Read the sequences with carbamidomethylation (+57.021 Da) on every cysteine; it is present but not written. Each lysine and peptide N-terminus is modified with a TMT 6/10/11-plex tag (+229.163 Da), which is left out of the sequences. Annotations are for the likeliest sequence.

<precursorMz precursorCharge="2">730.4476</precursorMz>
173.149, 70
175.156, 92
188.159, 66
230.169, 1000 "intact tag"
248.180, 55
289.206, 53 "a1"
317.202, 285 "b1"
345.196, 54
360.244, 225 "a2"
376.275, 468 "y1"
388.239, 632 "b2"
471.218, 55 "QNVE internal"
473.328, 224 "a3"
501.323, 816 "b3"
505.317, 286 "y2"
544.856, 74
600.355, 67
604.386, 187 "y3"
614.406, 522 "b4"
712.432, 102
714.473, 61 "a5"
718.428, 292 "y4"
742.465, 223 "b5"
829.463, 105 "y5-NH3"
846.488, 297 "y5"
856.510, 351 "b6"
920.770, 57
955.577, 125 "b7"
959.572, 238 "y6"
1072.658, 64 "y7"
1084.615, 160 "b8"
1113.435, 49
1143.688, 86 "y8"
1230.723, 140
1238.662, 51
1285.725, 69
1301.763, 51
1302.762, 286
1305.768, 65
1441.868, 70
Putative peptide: SAIIQNVEK (secure, 99%)
Mods: only the fixed ones
Precursor mass error: -0.4 ppm
Intensity explained: 83%
Backbone bonds with an ion: 8 of 8
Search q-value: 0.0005
Protein: 1-phosphatidylinositol 4,5-bisphosphate phosphodiesterase gamma-1 (Plcg1, Q62077)
Position in protein: 815-823
Taxon: Mus musculus
Measured neutral mass: 1458.881 Da

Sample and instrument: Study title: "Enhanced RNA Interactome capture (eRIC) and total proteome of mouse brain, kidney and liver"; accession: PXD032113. Origin (species): Mus musculus. Organ cryosections UV-crosslinked (254 nm) or not, lysed, poly(A) RNPs captured on LNA2.T beads and RNase-eluted; SP3 digestion, TMT10plex labelling, high-pH fractionation; nano-LC C18 on Orbitrap Fusion Lumos, positive DDA. Experimental condition: strain: C57BL/6J; genotype: wild type. Cleaved with trypsin. Mass spectrometer used: Orbitrap Fusion Lumos.